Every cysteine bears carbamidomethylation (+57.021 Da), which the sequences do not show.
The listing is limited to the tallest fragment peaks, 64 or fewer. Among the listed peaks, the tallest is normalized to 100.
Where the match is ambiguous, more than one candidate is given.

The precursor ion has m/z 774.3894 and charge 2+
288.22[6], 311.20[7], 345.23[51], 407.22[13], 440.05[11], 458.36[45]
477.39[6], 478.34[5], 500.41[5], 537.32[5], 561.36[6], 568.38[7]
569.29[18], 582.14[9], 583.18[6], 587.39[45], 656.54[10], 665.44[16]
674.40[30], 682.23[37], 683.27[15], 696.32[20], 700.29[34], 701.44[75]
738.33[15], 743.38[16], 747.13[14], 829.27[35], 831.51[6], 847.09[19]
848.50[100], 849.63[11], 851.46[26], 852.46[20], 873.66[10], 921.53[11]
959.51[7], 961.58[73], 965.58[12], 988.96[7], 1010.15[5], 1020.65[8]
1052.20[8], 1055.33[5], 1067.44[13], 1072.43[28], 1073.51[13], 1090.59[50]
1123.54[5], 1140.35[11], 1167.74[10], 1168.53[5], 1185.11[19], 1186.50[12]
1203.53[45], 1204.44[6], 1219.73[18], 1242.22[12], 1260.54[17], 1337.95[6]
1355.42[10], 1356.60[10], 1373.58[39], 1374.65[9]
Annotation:
y2	288.22
b3-H2O	311.20
y3	345.23
y4 or b4	458.36
b5-H2O	569.29
y5 or b5	587.39
y11++	674.40
b6-H2O	682.23
b6	700.29
y6	701.44
b7-H2O	829.27
y7-NH3	831.51
y7	848.50
y7 M+1	849.63
y8	961.58
b9-H2O	1072.43
y9	1090.59
b10-NH3	1186.50
b10	1203.53
b10 M+1	1204.44
y10	1219.73
b11	1260.54
b12	1373.58
b12 M+1	1374.65
Top hit: EAQEELFNELGIR
Conf.: 99%
Next best: none close
Elemental formula: C67H106N18O24; Precursor mass error: +1.0 ppm; Cleavages seen: 9 of 12; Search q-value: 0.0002; From protein: ICEBs1 integrase (int, P96629); Observed mass: 1546.764 Da

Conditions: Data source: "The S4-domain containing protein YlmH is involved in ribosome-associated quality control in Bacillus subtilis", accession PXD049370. Taxon: Bacillus subtilis subsp. subtilis str. 168. The study looks for new ribosome rescue factors in Bacillus subtilis and identifies YlmH as a ribosome-associated quality control factor. Proteomics of anti-FLAG pull-downs (YlmH-FLAG, other tagged proteins and an untagged control) confirmed that YlmH co-purifies with 50S ribosomal subunit proteins. The protease used was trypsin. Note that the instrument was Q Exactive Plus. Low-resolution MS/MS; allow 0.5 m/z on fragment masses.